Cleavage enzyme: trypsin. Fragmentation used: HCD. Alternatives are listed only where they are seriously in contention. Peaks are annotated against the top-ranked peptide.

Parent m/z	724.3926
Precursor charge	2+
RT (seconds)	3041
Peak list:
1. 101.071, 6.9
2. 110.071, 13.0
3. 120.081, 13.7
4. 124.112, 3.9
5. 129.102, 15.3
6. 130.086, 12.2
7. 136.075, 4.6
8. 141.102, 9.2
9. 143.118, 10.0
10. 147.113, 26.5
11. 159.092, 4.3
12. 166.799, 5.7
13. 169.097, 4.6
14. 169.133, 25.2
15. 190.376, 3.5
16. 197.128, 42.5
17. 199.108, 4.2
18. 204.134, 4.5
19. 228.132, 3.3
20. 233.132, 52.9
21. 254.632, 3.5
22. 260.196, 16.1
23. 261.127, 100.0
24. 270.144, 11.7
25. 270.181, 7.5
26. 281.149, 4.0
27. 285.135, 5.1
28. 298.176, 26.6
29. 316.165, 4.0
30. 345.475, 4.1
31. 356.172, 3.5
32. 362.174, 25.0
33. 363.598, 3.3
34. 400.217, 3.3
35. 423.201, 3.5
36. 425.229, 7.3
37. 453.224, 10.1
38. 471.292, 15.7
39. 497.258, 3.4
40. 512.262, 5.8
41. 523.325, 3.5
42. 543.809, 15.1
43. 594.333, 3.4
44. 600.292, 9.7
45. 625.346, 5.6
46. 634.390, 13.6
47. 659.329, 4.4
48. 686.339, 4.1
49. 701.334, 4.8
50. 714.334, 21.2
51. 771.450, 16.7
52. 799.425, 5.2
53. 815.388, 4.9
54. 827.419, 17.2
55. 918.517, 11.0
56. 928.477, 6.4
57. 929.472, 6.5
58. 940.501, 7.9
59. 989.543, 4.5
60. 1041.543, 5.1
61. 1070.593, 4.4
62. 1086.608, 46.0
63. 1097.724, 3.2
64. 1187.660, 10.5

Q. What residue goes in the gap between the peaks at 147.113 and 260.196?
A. gap=113.083; residue=leucine or isoleucine (L/I); residue mass=113.084

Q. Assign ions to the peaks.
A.
147.113,y1 +K
260.196,y2 +L
634.390,y5 +FNI
771.450,y6 +H
918.517,y7 +F
1086.608,y9 +PA
543.809,y9++
1187.660,y10 +T
594.333,y10++
261.127,b2 +M(ox)L
362.174,b3 +T
129.102,y1-H2O
130.086,y1-NH3
197.128,b2-CH4SO
298.176,b3-CH4SO
233.132,a2
141.102,int(PA-CO)
169.097,int(PA)
199.108,int(TP)
228.132,int(NI)
270.144,int(TPA)
285.135,int(FH)
316.165,int(PAF)
356.172,int(AFH)
453.224,int(PAFH)
512.262,int(HFNI)
600.292,int(PAFHF)
714.334,int(PAFHFN)
110.071,H immonium
120.081,F immonium

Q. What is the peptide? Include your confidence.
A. M(ox)LTPAFHFNILK
Probability correct: 99%

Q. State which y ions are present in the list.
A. y1, y2, y5, y6, y7, y9 and y10.

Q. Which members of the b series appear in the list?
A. b2 and b3.

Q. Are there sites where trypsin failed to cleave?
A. There are none.